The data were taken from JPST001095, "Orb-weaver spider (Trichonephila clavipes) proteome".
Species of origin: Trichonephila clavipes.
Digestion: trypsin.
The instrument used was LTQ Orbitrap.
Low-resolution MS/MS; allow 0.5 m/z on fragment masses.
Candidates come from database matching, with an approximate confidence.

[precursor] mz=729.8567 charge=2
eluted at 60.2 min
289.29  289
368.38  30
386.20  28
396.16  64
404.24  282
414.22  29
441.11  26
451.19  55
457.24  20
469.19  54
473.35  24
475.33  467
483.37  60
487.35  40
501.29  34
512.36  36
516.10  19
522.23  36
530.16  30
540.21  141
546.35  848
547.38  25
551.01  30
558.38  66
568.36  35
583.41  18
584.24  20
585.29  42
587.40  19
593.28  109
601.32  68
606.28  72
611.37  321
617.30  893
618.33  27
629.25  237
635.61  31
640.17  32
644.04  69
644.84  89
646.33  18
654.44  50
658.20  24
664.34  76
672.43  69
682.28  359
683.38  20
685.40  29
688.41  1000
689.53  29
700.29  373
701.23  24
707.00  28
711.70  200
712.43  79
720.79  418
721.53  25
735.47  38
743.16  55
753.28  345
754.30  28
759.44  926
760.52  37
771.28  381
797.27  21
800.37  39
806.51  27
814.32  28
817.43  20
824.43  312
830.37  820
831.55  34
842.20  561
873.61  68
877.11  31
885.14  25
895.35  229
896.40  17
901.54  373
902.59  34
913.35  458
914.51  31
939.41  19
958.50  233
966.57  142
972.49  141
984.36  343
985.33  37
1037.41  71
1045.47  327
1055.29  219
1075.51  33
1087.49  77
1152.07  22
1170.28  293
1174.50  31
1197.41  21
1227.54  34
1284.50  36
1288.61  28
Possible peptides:
1. GLGGESGAAAAAAADGGR (prob. 0.90)
Modifications: none; Formula: C57H95N21O24; Precursor mass error: +8.9 ppm; Share of listed intensity explained: 85%; Cleavages seen: 15 of 17
Matched peaks: 289.29 [y3] | 404.24 [y4] | 475.33 [y5] | 546.35 [y6] | 617.30 [y7] | 688.41 [y8] | 759.44 [y9] | 830.37 [y10] | 901.54 [y11] | 958.50 [y12] | 1045.47 [y13] | 1174.50 [y14] | 1288.61 [y16] | 644.84 [y16^2] | 414.22 [b5] | 501.29 [b6] | 558.38 [b7] | 629.25 [b8] | 700.29 [b9] | 771.28 [b10] | 842.20 [b11] | 913.35 [b12] | 984.36 [b13] | 1055.29 [b14] | 1170.28 [b15] | 1227.54 [b16] | 1284.50 [b17] | 396.16 [b5-H2O] | 540.21 [b7-H2O] | 611.37 [b8-H2O] | 682.28 [b9-H2O] | 753.28 [b10-H2O] | 824.43 [b11-H2O] | 895.35 [b12-H2O] | 966.57 [b13-H2O] | 1037.41 [b14-H2O] | 473.35 [a6] | 530.16 [a7] | 601.32 [a8] | 720.79 [precursor-H2O^2] | 547.38 [y6 13C] | 618.33 [y7 13C] | 683.38 [b9-H2O 13C] | 689.53 [y8 13C] | 701.23 [b9 13C] | 754.30 [b10-H2O 13C] | 760.52 [y9 13C] | 831.55 [y10 13C] | 896.40 [b12-H2O 13C] | 902.59 [y11 13C] | 914.51 [b12 13C] | 985.33 [b13 13C]